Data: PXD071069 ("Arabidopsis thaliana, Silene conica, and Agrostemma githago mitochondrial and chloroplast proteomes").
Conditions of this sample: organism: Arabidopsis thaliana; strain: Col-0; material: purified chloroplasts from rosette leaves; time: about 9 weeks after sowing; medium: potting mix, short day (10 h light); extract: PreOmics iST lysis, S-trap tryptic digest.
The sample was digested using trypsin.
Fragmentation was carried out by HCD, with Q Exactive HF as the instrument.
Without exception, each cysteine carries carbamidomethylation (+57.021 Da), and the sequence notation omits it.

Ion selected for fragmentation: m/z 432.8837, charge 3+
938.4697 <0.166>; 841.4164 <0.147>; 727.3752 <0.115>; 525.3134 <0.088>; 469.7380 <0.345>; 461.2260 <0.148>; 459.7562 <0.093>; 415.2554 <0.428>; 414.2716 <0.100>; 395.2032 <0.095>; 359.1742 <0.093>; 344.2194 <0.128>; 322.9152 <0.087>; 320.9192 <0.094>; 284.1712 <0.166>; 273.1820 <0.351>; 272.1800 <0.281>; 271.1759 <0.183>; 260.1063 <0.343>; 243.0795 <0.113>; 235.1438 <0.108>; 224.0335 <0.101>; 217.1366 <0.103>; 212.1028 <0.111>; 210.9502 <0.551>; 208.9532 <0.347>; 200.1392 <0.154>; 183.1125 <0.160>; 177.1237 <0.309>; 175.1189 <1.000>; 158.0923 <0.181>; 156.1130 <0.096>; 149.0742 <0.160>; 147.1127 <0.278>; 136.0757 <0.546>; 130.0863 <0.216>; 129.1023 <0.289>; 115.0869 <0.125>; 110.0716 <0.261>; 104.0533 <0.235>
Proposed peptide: MQVPNSDIQHK
Assignment confidence: secure, 99%
Theoretical neutral mass: 1295.6292 Da; Mass error: +0.0 ppm; Bonds covered: 7 of 10; Order taken from the database: M1-Q2, S6-D7, I8-Q9
Annotated peaks:
imm(M) 104.0533
imm(H) 110.0716
y1-H2O 129.1023
y1-NH3 130.0863
y1 147.1127
b2-NH3 243.0795
b2 260.1063
y2 284.1712
b3 359.1742
y3-NH3 395.2032
y8-NH3(2+) 461.2260
y8(2+) 469.7380
y4 525.3134
y6 727.3752
y7 841.4164
y8 938.4697